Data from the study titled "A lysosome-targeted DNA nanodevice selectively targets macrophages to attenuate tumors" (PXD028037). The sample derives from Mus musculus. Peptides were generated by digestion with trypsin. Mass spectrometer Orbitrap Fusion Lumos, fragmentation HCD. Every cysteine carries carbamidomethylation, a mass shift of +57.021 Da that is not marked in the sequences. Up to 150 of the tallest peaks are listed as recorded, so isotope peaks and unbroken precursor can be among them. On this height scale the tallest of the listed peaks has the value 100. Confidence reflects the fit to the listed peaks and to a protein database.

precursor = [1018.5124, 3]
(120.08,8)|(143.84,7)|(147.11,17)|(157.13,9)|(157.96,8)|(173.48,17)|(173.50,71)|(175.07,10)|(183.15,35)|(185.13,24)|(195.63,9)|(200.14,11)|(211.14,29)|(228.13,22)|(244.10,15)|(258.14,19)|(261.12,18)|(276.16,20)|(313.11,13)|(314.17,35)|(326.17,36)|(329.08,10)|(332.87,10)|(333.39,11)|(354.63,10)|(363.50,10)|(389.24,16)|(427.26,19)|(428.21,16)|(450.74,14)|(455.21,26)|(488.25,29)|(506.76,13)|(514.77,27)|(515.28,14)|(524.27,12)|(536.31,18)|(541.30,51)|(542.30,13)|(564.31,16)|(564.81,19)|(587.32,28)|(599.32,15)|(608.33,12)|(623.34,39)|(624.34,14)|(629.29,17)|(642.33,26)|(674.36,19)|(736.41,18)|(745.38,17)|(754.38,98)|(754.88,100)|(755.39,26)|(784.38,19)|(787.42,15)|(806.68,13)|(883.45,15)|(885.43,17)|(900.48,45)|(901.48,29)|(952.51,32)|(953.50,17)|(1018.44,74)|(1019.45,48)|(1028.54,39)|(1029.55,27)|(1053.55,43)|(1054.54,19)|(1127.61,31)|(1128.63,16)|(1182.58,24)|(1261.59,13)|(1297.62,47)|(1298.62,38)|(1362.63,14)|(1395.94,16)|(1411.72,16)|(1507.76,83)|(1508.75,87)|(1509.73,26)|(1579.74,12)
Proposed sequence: IAELNPYVQVSSSSAPLDETTDLSFLEK (almost certain, 99%)
Modifications: none | Monoisotopic mass: 3052.5128 Da | Error: +0.8 ppm | Intensity explained: 66% | From protein: Ubiquitin-like modifier-activating enzyme 6 (Uba6, Q8C7R4) | Protein positions: 126-153 | Protein's organism: Mus musculus | Observed mass: 3052.515 Da
Peak assignments:
y1	147.11
y2	276.16
y3	389.24
y4	536.31
y5	623.34
y8	952.51
y9	1053.55
y10	1182.58
y11	1297.62
y13	1507.76
y13++	754.38
b2	185.13
b3	314.17
b4	427.26
b5	541.30
b8	900.48
b9	1028.54
b10	1127.61
y2-H2O	258.14
y13-H2O++	745.38
b5-NH3	524.27
b7-NH3	784.38
b8-NH3	883.45
a2	157.13
int. SS	175.07
int. PL-CO	183.15
int. LN-CO	200.14
int. PL	211.14
int. LN	228.13
int. PLD	326.17
int. AELN	428.21
int. PLDE	455.21
int. LNPY	488.25
int. PYVQV	587.32
F immonium	120.08
b5 iso1	542.30
y5 iso1	624.34
y13++ iso1	754.88
y13++ iso2	755.39
b8 iso1	901.48
b9 iso1	1029.55
y9 iso1	1054.54
y11 iso1	1298.62
y13 iso1	1508.75